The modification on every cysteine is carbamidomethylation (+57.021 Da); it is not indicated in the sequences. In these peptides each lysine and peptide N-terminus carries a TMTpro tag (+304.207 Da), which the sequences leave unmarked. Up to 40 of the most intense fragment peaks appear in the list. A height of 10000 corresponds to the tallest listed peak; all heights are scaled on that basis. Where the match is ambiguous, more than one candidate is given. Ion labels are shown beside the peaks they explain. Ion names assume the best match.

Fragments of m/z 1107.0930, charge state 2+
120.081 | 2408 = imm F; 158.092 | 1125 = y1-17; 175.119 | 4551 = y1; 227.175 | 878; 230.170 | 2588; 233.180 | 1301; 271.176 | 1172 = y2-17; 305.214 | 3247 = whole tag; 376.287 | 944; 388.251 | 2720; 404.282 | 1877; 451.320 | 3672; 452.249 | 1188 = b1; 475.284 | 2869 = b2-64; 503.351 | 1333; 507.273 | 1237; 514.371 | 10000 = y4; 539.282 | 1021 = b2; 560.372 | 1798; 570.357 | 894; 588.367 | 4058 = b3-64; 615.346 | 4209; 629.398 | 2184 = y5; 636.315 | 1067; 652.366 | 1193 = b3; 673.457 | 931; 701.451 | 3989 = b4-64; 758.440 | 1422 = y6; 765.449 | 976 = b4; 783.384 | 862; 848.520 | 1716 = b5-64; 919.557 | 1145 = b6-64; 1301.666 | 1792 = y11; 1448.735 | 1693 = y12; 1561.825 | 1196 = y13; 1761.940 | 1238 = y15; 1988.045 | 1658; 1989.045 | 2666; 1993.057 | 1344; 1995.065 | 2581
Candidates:
* M[+15.9949]SLLFANQTEEDILLR (confident)
Mods: oxidation on M1; Elemental formula: C91[13C]7H162N22[15N]2O31S; Monoisotopic mass: 2212.1734 Da; Error: -0.9 ppm; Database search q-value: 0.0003; Protein match: NADH-cytochrome b5 reductase 2 (Cyb5r2, Q6AY12); Residues: 179-194; Neutral mass: 2212.171 Da; Stretches of unproven order: A6-E10

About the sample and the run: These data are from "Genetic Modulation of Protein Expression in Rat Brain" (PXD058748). The sample was obtained from Rattus norvegicus. Sample details: material: whole brain. The enzyme used for digestion was trypsin. Instrument: Orbitrap Fusion (fragmentation by HCD).